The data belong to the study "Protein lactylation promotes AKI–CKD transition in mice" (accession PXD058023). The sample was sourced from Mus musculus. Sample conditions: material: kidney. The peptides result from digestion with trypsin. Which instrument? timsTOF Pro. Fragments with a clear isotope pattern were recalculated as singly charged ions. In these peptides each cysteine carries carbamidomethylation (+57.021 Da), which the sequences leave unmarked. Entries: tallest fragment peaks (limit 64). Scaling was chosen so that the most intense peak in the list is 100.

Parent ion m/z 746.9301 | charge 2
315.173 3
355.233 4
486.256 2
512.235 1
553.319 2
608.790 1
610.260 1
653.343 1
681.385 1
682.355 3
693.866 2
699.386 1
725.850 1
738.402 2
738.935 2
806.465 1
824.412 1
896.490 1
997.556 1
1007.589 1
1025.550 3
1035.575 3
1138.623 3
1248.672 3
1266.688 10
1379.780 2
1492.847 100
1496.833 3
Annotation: precursor (1492.847), y10 (1266.688), b3 (355.233), y8 (1025.550), y9 (1138.623), y10-H2O (1248.672), y6 (682.355), y11 (1379.780), precursor-NH3++ (738.402), y5 (553.319), y11-H2O++ (681.385), y7 (896.490), b8 (997.556)
Best match: ILQIEK[hydroxyisobutyryl]EGAIHR, 90%
Calculated monoisotopic mass: 1491.8409 Da
Precursor mass error: +3.2 ppm
Explained intensity: 85%
Backbone bonds with an ion: 8 of 11
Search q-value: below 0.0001
Precursor neutral mass: 1491.846 Da
Order not fixed by the main ion series: A9-R12